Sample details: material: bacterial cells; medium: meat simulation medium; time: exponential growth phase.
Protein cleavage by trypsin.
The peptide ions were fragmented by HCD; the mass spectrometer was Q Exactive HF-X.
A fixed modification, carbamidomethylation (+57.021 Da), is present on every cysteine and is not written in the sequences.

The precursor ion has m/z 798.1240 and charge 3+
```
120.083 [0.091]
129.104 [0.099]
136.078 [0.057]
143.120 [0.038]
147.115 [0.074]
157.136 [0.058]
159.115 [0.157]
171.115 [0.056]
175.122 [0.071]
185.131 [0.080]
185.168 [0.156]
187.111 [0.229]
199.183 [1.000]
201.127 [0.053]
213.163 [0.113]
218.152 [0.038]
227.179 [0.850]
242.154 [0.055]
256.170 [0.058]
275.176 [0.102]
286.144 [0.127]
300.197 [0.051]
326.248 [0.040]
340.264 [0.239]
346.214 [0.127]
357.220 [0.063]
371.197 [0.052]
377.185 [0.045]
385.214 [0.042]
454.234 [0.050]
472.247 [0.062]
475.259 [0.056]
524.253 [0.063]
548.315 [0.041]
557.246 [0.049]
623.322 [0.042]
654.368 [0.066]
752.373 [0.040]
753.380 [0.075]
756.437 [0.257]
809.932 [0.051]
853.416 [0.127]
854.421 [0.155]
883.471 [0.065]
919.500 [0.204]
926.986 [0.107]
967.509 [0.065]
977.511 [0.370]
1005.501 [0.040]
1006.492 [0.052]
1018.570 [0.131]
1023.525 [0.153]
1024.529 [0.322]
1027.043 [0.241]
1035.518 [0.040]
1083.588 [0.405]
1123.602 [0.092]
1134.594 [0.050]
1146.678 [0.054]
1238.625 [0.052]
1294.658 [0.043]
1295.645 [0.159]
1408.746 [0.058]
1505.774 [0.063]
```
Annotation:
- 147.115: y1
- 218.152: y2
- 275.176: y3
- 346.214: y4
- 475.259: y5
- 756.437: y8
- 919.500: y9
- 1018.570: y10
- 1146.678: y11
- 1505.774: y14
- 809.932: y15++
- 883.471: y16++
- 926.986: y17++
- 977.511: y18++
- 1027.043: y19++
- 1083.588: y20++
- 227.179: b2
- 340.264: b3
- 129.104: y1-H2O
- 201.127: y2-NH3
- 199.183: a2
- 157.136: int AL-CO
- 185.131: int AL
- 185.168: int IV-CO
- 213.163: int IV
- 326.248: int IIV
- 371.197: int LEAG
- 385.214: int ALEA
- 120.083: immonium F
- 136.078: immonium Y
Suggested sequence: IIIVTSFIDDEKVYPALEAGAK [90%]
Modified residues: none
Calculated monoisotopic mass: 2391.2937 Da
Mass error: +23.6 ppm
Explained intensity: 65%
Bonds covered: 16 of 21
Neutral mass: 2391.350 Da
Stretches of unproven order: D9-E11, P15-L17
Likely interfering peptide: SVLGDVGITEVFSDR/2 at m/z 797.42, with y1 175.122, b2 187.111, b3 300.197, b4 357.220, y3 377.185, b5 472.247, y4 524.253, y5 623.322, y6 752.373, y7 853.416, y9 1023.525